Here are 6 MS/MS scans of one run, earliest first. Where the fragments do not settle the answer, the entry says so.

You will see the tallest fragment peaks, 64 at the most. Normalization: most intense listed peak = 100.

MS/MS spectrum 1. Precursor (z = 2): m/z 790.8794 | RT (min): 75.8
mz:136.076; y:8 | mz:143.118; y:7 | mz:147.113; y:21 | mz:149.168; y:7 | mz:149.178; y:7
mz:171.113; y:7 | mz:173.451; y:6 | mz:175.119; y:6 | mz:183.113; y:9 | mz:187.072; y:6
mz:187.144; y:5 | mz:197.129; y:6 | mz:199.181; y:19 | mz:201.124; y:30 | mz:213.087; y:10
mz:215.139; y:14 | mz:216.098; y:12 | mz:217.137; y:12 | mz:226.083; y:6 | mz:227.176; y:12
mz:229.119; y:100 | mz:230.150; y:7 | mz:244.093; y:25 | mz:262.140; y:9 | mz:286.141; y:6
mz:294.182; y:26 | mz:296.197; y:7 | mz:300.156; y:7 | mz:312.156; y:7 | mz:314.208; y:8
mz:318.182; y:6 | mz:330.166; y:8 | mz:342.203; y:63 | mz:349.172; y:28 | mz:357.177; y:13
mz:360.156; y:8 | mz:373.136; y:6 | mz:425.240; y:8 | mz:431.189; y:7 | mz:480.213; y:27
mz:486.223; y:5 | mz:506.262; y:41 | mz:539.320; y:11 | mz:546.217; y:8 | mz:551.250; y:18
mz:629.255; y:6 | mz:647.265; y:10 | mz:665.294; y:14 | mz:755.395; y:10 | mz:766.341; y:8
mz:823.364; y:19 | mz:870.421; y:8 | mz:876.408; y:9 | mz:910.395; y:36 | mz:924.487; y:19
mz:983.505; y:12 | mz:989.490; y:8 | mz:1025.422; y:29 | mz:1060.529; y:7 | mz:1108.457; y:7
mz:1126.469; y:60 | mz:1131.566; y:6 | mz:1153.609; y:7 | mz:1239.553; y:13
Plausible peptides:
1. IDLLTDSGTNAMSDK (firm, 99%)
Chemical formula: C64H109N17O27S; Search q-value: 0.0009; Residues whose order the peaks leave open: I1-D2
Explained peaks:
- 229.119: b2+
- 342.203: b3+
- 1126.469: y11+
- 910.395: y9+
- 201.124: a2+
- 1025.422: y10+
- 349.172: y3+
- 480.213: y4+
- 147.113: y1+
- 823.364: y8+
- 199.181: internal-LL-CO
- 551.250: y5+
- 215.139: internal-LT
- 665.294: y6+
- 1239.553: y12+
- 216.098: internal-TN
- 227.176: internal-LL
- 262.140: y2+
- 330.166: internal-LTD
- 314.208: a3+
- 766.341: y7+
- 1108.457: y11-H2O+
- 312.156: internal-LTD-H2O
- 197.129: internal-LT-H2O
- 187.144: internal-LT-CO

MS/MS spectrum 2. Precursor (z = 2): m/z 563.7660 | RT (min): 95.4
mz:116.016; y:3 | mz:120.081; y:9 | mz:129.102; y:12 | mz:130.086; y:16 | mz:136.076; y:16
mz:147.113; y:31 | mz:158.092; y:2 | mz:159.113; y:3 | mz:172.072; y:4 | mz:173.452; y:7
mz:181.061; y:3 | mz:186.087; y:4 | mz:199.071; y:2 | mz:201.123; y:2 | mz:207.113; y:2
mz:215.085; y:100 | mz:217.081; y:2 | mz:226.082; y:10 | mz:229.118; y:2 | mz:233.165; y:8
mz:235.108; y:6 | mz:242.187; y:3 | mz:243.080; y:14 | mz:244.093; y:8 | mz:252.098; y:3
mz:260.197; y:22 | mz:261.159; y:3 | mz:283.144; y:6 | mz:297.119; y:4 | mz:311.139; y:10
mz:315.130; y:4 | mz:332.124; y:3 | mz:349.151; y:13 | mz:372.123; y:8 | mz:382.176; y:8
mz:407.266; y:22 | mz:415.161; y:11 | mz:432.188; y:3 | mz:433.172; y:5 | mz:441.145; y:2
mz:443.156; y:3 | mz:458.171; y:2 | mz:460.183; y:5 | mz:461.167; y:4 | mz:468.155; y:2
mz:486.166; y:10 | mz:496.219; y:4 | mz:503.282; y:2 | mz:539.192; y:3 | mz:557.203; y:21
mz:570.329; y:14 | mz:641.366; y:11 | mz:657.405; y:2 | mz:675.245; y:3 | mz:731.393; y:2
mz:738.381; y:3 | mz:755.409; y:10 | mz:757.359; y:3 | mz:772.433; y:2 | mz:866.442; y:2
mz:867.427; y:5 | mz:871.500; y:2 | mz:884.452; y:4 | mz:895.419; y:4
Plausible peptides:
1. C[Pyro-carbamidomethyl]VENAYFIK (fair, 75%)
Explained peaks:
- 215.085: a2+
- 147.113: y1+
- 260.197: y2+
- 407.266: y3+
- 557.203: b5+
- 130.086: y1-NH3+
- 136.076: imm(Y)
- 570.329: y4+
- 243.080: b2+
- 349.151: internal-NAY
- 129.102: y1-H2O+
- 641.366: y5+
- 486.166: b4+
- 755.409: y6+
- 311.139: internal-YF
- 226.082: internal-EN-H2O
- 120.081: imm(F)
- 372.123: b3+
- 244.093: internal-EN
- 233.165: internal-FI-CO
- 382.176: internal-AYF
- 283.144: internal-YF-CO
- 235.108: internal-AY
- 867.427: y7-NH3+
- 884.452: y7+
- 297.119: internal-ENA-H2O
- 186.087: internal-NA
- 496.219: internal-NAYF
- 315.130: internal-ENA
- 116.016: a1+
- 261.159: internal-FI
- 738.381: y6-NH3+
- 242.187: y2-H2O+
- 539.192: b5-H2O+
- 866.442: y7-H2O+
- 201.123: internal-VE-CO
- 158.092: internal-NA-CO
- 458.171: a4+
- 207.113: internal-AY-CO
- 229.118: internal-VE
- 468.155: b4-H2O+

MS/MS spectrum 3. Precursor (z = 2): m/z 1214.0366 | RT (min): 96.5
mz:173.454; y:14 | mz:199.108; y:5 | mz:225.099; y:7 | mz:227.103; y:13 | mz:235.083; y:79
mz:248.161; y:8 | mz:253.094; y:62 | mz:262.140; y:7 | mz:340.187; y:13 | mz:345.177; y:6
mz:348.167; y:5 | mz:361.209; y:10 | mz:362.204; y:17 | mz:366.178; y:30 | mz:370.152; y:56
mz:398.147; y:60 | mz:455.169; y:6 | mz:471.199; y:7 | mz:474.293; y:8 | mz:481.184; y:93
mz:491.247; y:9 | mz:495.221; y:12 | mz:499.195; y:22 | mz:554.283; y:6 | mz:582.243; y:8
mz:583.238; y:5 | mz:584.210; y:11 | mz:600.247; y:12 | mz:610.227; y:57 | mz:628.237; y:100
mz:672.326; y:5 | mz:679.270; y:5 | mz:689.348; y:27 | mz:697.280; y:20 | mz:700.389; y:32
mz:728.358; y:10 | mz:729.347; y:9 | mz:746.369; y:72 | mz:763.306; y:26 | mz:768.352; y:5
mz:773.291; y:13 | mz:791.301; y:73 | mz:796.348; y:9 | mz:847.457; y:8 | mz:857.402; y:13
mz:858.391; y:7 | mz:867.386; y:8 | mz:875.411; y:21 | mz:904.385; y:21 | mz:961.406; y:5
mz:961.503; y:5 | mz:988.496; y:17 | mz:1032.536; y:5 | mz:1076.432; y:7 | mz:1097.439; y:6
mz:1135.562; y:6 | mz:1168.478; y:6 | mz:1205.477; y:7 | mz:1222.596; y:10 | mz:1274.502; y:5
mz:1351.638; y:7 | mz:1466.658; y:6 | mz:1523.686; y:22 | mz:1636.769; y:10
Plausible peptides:
1. HN[Ammonia-loss]YTEYLGDESFLEGPTENTK (fair, 75%)
Explained peaks:
- 628.237: b5+
- 481.184: b4-H2O+
- 235.083: b2+
- 791.301: b6+
- 746.369: y7+
- 398.147: b3+
- 610.227: b5-H2O+
- 370.152: a3+
- 689.348: y6+
- 763.306: a6+
- 1523.686: y14+
- 499.195: b4+
- 875.411: y8+
- 904.385: b7+
- 362.204: y3+
- 988.496: y9+
- 773.291: b6-H2O+
- 857.402: y8-H2O+
- 600.247: a5+
- 1222.596: y11+
- 728.358: y7-H2O+
- 1636.769: y15+
- 491.247: y4+
- 729.347: y7-NH3+
- 248.161: y2+
- 1076.432: b9+
- 858.391: y8-NH3+
- 1351.638: y12+
- 471.199: a4+
- 1205.477: b10+
- 1135.562: y10+
- 345.177: y3-NH3+
- 1466.658: y13+
- 199.108: internal-PT
- 672.326: y6-NH3+
- 1274.502: b11-H2O+
- 961.406: b8+

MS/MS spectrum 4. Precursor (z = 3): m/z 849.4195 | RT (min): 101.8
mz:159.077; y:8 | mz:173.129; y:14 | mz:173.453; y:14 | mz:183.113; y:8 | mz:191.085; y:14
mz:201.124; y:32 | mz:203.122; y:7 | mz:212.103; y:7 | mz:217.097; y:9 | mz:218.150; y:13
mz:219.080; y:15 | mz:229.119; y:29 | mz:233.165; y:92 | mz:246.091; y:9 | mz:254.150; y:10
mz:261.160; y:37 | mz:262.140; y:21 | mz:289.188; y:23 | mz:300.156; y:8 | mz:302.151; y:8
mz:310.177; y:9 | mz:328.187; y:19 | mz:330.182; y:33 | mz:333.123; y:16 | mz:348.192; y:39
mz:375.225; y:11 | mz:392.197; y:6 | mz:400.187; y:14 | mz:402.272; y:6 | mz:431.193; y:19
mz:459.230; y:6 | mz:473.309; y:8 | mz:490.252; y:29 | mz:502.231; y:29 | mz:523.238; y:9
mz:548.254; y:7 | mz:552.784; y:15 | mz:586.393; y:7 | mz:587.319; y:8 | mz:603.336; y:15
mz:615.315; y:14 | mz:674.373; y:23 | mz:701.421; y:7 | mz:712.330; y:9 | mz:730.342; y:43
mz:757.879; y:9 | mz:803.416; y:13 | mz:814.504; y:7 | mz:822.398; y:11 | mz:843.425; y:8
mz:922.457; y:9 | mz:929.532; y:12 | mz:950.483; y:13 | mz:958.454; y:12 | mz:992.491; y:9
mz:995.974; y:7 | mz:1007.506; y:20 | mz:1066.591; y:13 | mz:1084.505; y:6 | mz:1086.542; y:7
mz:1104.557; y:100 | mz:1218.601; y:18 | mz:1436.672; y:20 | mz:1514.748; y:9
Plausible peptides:
1. SKN[Deamidated]FEVKFISM[Oxidation]NPGFEAIDIDK (tentative, 40%)
2. SKNFEVKFISM[Oxidation]N[Deamidated]PGFEAIDIDK (speculative, 30%)
3. SKNFEVKFISM[Oxidation]NPGFEAIDIDK selected as M+1 (speculative, 20%)
Explained peaks (top candidate):
- 1104.557: y10+
- 348.192: internal-FIS
- 330.182: internal-FIS-H2O
- 502.231: internal-PGFEA
- 490.252: y4+
- 674.373: y6+
- 262.140: y2+
- 1007.506: y9+
- 431.193: internal-PGFE
- 1218.601: y11+
- 603.336: y5+
- 552.784: y10++
- 615.315: internal-PGFEAI
- 950.483: y8+
- 803.416: y7+
- 375.225: y3+
- 300.156: internal-AID
- 302.151: internal-PGF
- 843.425: precursor-H2O+++
- 1086.542: y10-H2O+

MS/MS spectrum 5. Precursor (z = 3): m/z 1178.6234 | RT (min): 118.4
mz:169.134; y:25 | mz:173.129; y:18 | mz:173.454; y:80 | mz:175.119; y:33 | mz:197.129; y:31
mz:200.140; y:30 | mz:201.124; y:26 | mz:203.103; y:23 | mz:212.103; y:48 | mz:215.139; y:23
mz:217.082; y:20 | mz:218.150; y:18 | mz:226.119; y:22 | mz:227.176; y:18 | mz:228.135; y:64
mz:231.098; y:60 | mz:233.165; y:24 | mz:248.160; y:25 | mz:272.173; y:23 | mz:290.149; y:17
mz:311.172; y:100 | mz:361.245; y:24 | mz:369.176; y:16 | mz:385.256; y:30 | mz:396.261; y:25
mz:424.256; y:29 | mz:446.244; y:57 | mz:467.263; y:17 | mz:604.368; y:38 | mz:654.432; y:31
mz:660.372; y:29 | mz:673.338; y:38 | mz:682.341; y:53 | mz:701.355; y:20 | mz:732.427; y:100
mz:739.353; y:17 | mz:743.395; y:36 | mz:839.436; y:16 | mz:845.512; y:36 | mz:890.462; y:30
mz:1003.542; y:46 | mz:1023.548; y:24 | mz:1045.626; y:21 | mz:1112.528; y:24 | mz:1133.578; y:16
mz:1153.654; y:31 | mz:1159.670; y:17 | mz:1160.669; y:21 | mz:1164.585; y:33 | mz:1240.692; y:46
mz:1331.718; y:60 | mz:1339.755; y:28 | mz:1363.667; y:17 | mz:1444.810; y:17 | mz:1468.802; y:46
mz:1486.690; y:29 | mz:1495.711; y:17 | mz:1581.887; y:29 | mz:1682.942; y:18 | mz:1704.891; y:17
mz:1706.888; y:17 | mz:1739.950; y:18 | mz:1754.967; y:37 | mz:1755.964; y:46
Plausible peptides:
1. TEIGKDVFIGSDTMLVAPVNIGDNSLIGAGSVITK selected as M+2 (tentative, 55%)
2. TEIGKDVFIGSDTMLVAPVN[Deamidated]IGDNSLIGAGSVITK selected as M+1 (speculative, 35%)
Explained peaks (top candidate):
- 732.427: y8+
- 311.172: internal-PVN
- 231.098: b2+
- 1331.718: y14+
- 682.341: b13++
- 1755.964: y18+ isotope
- 1003.542: b9+
- 604.368: y6+
- 673.338: b13-H2O++
- 1754.967: y18+
- 743.395: b7+
- 845.512: y9+
- 890.462: b8+
- 424.256: internal-PVNI
- 248.160: y2+
- 361.245: y3+
- 203.103: a2+
- 1045.626: y11+
- 1160.669: y12+ isotope
- 739.353: b14-NH3++
- 1444.810: y15+
- 1159.670: y12+
- 1363.667: b13+

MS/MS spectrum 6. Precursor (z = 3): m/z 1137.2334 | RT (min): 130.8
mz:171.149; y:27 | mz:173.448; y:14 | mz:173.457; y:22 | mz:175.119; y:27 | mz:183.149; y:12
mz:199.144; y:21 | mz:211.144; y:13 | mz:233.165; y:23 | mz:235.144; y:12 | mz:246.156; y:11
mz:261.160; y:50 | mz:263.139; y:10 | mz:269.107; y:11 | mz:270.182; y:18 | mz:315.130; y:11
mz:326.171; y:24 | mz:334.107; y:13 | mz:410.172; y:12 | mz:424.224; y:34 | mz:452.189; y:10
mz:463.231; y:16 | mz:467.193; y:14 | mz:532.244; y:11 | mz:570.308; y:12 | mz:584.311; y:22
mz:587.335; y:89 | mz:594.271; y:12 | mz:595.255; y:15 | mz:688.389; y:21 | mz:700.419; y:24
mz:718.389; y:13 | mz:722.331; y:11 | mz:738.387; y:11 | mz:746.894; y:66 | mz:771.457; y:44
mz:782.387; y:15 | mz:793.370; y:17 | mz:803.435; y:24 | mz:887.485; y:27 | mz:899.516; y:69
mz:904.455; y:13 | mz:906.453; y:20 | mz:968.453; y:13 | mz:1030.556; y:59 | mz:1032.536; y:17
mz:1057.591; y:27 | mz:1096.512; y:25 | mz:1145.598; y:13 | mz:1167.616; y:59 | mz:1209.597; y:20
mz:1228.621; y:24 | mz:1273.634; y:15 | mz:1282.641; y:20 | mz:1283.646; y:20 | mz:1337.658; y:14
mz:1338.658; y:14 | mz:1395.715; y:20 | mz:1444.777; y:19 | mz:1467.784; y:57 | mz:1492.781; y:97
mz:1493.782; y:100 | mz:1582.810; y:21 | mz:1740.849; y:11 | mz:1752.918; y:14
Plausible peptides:
1. VVAM[Oxidation]DLHADQIQGFFDIPLDHMQALPLMAR selected as M+1 (good, 95%)
Chemical formula: C152H238N40O43S3; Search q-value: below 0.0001; Residues whose order the peaks leave open: M4-D5, L6-H7, A8-D9, G13-D16, P26-M28
Explained peaks:
- 1493.782: y13+ isotope
- 1492.781: y13+
- 587.335: y5+
- 899.516: y8+
- 746.894: y13++
- 1167.616: y10+
- 1030.556: y9+
- 771.457: y7+
- 175.119: y1+
- 171.149: a2+
- 1096.512: b10+
- 700.419: y6+
- 326.171: internal-DIP
- 803.435: y14++
- 584.311: y10++
- 199.144: b2+
- 1283.646: y11+ isotope
- 1395.715: y12+
- 1209.597: b11+
- 1282.641: y11+
- 270.182: b3+
- 463.231: internal-PLDH
- 782.387: b7+
- 1338.658: b12+ isotope
- 1337.658: b12+
- 467.193: internal-GFFD
- 211.144: internal-IP
- 718.389: b7-CH4SO+
- 334.107: internal-AM[Oxidation]D
- 1145.598: b11-CH4SO+
- 904.455: b9-CH4SO+
- 968.453: b9+
- 594.271: internal-PLDHM
- 410.172: internal-FFD
- 570.308: y5-NH3+
- 183.149: internal-IP-CO
- 722.331: internal-PLDHMQ
- 246.156: y2+
- 738.387: y13-NH3++
- 315.130: internal-ADQ
- 269.107: internal-HM
- 532.244: b5+
- 452.189: internal-HADQ

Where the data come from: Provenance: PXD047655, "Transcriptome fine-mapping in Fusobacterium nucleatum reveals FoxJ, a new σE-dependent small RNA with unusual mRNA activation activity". Source species: Fusobacterium nucleatum subsp. nucleatum ATCC 23726. Sample conditions: strain: ATCC 23726; material: cells; genome: NZ_CP028109.1. The digest was prepared with trypsin. For these measurements the instrument was Orbitrap Fusion and fragmentation was done by HCD.